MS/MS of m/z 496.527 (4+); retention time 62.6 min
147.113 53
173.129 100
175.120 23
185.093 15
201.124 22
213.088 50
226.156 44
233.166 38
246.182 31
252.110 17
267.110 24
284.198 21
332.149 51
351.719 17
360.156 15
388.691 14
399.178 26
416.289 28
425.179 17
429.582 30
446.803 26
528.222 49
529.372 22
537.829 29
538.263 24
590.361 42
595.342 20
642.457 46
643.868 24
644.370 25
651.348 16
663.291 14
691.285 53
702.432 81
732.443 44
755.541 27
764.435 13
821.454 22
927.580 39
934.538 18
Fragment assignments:
ion	m/z
y1	147.113
y2	246.182
y4	416.289
y5	529.372
y6	642.457
y7	755.541
y8^2	446.803
y11^2	590.361
b3	399.178
b4	528.222
b5	691.285
a5	663.291
int. LLG	284.198
int. GTEH	425.179
Suggested sequence: FNHEYIGTEHILLGLVK [0.99]
Monoisotopic mass: 1982.0625 Da; Intensity explained: 36%; Cleavages seen: 11 of 16

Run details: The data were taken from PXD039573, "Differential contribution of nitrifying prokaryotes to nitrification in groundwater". The sample: material: groundwater filter biomass (0.2 µm); setting: karstic carbonate rock aquifer groundwater; extract: phenol-chloroform protein extract, in-gel tryptic digest. For digestion, trypsin was used. Note that the data were acquired on Q Exactive HF with HCD fragmentation.